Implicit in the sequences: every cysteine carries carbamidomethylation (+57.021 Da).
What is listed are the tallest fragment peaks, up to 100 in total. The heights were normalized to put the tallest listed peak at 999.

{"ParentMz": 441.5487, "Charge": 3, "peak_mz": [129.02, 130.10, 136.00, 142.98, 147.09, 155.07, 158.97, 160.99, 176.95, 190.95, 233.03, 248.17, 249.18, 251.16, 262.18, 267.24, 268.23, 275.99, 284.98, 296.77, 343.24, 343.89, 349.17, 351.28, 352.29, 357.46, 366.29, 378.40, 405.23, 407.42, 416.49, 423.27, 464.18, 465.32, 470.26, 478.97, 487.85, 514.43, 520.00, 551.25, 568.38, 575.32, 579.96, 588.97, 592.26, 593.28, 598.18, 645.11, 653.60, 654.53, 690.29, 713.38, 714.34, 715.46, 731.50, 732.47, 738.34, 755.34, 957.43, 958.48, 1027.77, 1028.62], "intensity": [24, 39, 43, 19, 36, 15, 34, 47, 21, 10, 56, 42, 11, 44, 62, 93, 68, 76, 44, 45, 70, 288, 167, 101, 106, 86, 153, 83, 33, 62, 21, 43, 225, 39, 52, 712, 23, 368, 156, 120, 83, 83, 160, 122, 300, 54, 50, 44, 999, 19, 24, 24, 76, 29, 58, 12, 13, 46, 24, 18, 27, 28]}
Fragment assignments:
129.02 → y1-H2O
130.10 → y1-NH3
136.00 → imm. Y
147.09 → y1
158.97 → imm. W
267.24 → b2-H2O
296.77 → y5++
349.17 → y3
357.46 → b5-H2O++
366.29 → b5++
378.40 → y6++
464.18 → y4
465.32 → y4 isotope
478.97 → b7-H2O++
487.85 → b7++
514.43 → b8-H2O++
520.00 → y8++
551.25 → b4-NH3
568.38 → b4
575.32 → y5-NH3
579.96 → b9-H2O++
588.97 → b9++ or y9-H2O++
592.26 → y5
593.28 → y5 isotope
713.38 → b5-H2O
714.34 → b5-NH3
715.46 → b5-NH3 isotope
731.50 → b5
732.47 → b5 isotope
755.34 → y6
957.43 → b7-NH3
958.48 → b7-NH3 isotope
Ranking:
1. QRPWYQDAMK: firm
Formula: C59H87N17O16S
Theoretical neutral mass: 1321.6237 Da
Backbone bonds with an ion: 6 of 9
Observed mass: 1321.624 Da

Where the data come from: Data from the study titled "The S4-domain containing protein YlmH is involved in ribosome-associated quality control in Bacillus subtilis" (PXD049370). Species of origin: Bacillus subtilis subsp. subtilis str. 168. The proteins had been digested by trypsin. Recorded on Q Exactive Plus. Expect fragment mass errors of up to 0.5 m/z.